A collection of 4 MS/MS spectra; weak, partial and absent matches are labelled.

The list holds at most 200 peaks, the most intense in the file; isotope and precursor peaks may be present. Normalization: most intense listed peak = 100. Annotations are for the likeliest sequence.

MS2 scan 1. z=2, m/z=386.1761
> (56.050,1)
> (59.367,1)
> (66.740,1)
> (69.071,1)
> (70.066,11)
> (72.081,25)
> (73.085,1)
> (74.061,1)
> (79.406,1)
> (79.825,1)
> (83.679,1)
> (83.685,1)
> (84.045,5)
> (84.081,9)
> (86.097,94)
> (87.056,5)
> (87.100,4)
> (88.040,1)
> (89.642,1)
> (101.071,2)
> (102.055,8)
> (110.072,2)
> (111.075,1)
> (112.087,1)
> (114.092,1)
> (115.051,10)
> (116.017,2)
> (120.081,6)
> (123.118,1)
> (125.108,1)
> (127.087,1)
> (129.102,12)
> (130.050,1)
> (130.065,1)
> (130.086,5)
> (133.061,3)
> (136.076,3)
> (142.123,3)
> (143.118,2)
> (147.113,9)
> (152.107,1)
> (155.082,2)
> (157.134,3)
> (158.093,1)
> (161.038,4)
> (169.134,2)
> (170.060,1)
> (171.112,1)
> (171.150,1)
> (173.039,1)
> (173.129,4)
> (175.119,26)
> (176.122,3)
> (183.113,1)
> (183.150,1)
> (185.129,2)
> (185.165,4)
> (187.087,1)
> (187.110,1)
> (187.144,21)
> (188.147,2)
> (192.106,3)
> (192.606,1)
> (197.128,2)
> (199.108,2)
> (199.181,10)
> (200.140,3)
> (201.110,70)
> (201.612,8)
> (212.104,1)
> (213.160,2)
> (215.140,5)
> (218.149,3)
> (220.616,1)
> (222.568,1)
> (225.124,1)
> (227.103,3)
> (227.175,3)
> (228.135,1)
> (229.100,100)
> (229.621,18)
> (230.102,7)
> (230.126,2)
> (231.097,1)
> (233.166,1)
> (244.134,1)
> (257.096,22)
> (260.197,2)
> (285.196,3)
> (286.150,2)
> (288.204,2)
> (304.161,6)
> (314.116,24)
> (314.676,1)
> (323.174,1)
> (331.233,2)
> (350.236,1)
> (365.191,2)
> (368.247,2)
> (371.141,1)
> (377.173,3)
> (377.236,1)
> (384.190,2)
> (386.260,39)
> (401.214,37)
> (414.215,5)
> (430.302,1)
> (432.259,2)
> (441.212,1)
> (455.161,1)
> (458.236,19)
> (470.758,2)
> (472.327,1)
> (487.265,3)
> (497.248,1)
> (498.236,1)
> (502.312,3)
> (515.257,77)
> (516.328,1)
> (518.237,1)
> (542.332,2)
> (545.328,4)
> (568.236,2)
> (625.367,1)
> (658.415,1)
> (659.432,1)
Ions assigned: -
ID: no peptide assigned

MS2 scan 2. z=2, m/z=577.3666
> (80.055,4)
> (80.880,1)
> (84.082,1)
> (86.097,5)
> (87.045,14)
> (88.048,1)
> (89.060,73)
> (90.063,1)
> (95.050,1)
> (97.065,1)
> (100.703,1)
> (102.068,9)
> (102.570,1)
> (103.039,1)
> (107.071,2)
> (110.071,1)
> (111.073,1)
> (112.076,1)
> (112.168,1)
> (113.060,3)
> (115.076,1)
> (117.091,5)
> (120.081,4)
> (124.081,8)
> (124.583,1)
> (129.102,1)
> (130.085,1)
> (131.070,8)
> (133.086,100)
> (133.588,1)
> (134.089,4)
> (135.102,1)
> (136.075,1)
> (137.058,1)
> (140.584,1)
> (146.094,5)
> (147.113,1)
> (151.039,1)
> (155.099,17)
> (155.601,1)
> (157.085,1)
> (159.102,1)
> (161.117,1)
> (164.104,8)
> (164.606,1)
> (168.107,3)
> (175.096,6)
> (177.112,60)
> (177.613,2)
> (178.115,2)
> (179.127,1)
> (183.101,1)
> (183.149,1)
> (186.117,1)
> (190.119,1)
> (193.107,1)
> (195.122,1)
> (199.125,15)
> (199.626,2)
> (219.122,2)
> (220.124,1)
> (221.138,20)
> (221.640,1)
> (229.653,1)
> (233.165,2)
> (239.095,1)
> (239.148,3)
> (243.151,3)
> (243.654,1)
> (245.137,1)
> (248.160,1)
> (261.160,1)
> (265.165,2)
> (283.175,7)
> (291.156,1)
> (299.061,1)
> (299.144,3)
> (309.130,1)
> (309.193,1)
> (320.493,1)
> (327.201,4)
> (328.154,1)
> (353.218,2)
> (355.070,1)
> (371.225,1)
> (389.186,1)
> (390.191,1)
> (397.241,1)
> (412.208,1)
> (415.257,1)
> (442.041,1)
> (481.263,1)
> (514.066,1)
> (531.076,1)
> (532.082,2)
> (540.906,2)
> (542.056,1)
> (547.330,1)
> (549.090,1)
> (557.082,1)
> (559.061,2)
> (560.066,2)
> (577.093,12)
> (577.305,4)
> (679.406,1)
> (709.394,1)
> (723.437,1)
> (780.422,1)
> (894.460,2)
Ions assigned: -
ID: unidentified

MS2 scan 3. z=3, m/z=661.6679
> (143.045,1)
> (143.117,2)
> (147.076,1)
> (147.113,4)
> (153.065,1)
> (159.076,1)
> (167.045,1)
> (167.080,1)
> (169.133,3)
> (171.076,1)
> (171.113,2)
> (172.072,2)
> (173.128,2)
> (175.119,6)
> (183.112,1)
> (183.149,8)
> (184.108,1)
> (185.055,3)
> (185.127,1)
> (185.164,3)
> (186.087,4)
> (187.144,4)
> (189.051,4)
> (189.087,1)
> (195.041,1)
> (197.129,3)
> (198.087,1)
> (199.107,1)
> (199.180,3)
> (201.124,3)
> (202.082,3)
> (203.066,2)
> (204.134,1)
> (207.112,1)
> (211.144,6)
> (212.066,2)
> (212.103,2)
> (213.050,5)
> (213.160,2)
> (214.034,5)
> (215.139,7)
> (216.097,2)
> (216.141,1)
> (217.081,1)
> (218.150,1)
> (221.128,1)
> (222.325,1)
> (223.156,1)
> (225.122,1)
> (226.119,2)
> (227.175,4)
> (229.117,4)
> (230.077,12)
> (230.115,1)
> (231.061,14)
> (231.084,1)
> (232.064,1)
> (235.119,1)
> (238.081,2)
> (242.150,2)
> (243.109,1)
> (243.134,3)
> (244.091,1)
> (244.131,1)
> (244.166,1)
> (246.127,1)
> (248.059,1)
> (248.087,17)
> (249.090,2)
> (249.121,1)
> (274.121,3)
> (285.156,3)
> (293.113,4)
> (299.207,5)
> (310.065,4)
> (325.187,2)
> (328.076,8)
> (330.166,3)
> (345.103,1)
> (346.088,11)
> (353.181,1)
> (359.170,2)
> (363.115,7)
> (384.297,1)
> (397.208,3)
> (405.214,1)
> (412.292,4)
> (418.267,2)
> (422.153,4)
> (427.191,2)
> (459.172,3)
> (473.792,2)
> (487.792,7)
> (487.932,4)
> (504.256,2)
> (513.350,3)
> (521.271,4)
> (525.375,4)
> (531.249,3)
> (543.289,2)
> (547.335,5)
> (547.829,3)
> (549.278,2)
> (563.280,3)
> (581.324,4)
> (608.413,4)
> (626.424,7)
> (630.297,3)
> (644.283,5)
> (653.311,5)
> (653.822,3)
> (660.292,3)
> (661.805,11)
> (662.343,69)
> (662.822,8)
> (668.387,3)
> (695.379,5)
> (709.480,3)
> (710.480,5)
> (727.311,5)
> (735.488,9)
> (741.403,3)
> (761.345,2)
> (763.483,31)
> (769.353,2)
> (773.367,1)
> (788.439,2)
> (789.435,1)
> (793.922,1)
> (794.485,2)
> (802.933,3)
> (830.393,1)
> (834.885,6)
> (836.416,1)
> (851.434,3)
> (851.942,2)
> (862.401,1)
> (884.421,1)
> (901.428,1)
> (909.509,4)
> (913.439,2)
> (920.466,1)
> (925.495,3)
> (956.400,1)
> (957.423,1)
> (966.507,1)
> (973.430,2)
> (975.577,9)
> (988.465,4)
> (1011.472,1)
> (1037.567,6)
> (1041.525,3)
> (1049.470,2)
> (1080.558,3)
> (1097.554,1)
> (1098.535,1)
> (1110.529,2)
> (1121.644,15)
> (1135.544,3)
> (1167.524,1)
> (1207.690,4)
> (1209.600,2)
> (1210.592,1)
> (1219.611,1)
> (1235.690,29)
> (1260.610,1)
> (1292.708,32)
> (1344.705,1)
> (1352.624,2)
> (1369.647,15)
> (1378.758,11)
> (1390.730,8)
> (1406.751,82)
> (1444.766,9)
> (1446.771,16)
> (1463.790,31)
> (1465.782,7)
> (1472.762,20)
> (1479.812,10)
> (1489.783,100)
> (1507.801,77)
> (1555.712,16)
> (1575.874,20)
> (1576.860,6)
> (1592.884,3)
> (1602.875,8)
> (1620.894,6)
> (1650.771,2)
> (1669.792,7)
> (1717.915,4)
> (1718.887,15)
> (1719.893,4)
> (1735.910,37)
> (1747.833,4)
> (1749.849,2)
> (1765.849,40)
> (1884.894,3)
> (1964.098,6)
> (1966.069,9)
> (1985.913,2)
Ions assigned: -
ID: no peptide assigned

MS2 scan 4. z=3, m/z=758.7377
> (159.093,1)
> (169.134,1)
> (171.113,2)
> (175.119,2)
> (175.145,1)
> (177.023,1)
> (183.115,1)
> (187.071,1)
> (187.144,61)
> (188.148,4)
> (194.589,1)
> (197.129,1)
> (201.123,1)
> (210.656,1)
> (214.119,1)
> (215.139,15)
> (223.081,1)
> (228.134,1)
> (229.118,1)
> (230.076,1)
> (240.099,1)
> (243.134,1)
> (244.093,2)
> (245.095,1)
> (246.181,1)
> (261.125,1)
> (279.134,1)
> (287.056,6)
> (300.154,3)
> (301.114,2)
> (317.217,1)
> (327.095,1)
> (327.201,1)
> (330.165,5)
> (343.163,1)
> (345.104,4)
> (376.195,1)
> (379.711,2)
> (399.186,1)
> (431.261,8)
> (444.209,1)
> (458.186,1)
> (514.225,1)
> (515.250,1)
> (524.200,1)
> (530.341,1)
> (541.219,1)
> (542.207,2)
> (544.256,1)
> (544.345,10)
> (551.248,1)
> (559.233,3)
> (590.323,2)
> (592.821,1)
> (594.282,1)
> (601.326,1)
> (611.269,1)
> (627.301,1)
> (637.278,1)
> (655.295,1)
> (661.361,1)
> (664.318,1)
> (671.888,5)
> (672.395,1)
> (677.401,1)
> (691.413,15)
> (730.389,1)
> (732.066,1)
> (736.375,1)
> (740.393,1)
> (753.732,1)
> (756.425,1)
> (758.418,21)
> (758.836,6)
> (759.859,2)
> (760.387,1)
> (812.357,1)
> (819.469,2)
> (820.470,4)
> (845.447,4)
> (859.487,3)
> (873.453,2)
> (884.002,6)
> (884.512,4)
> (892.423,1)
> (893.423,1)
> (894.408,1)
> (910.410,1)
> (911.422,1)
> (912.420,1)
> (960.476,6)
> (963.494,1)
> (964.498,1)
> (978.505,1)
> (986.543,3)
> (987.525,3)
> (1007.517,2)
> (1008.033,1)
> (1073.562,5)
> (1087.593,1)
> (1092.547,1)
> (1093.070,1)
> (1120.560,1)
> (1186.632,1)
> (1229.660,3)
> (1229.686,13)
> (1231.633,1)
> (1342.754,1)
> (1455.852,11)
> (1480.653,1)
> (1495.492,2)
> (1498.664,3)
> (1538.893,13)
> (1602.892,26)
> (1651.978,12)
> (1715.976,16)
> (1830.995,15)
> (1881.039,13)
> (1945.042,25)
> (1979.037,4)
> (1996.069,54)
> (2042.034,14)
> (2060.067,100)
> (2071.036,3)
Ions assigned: -
ID: no confident match

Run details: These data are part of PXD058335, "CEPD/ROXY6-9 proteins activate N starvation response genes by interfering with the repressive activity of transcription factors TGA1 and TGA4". The sample was sourced from Arabidopsis thaliana. Proximity labeling (TurboID) was used to identify proteins near the glutaredoxin-like protein ROXY9/CEPD in Arabidopsis roots, to understand how CEPDs activate nitrogen starvation response genes through TGA1/TGA4 transcription factors. Roots from UBQ10:HA2-TurboID-ROXY9 lines (cepd quadruple mutant background) and a UBQ10:HA2-TurboID control line, grown under full-nutrition or full-to-low nitrogen transfer regimes, were biotin-labeled in 4 independent experiments. Roots labeled with 150 µM biotin for 1 h; streptavidin bead enrichment of biotinylated proteins, SDS-PAGE in-gel trypsin digest, C18 StageTip cleanup; nanoLC-MS/MS on Q Exactive HF, DDA top10 HCD. The protein sample was treated with trypsin for digestion. The experiment used Q Exactive HF as its mass spectrometer. Multiply charged fragments may be listed at their singly charged m/z, since the data were charge-deconvoluted.